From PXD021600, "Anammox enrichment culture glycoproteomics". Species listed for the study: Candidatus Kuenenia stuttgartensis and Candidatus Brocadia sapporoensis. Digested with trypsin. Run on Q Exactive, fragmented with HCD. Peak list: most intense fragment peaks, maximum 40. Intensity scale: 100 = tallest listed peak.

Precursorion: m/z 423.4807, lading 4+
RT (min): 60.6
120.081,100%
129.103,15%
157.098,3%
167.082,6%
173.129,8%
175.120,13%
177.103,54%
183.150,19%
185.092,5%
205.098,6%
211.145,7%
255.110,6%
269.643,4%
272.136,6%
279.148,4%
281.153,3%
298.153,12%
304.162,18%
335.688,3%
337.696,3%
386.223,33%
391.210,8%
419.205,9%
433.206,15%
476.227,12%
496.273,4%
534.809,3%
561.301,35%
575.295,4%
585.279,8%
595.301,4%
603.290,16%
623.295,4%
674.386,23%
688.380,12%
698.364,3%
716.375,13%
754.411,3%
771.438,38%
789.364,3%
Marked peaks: 175.12 -> y1 | 304.16 -> y2 | 433.21 -> y3 | 561.30 -> y4 | 281.15 -> y4²⁺ | 674.39 -> y5 | 337.70 -> y5²⁺ | 771.44 -> y6 | 386.22 -> y6²⁺ | 534.81 -> y9²⁺ | 496.27 -> y12³⁺ | 205.10 -> b2 | 476.23 -> b4 | 623.30 -> b5 | 754.41 -> y6-NH3 | 789.36 -> b7-H2O | 177.10 -> a2 | 595.30 -> a5 | 157.10 -> internal PS-CO | 167.08 -> internal PS-H2O | 183.15 -> internal LP-CO | 185.09 -> internal PS | 211.15 -> internal LP | 272.14 -> internal DR | 419.21 -> internal FDR | 120.08 -> immonium F
First choice: GFDRFPSLPLKEER, secure, 99%
Modifications: none; Mass error: +5.8 ppm; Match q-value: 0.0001; Protein: Small heat shock protein C2 (hspC, Q1Q416); Precursor neutral mass: 1689.894 Da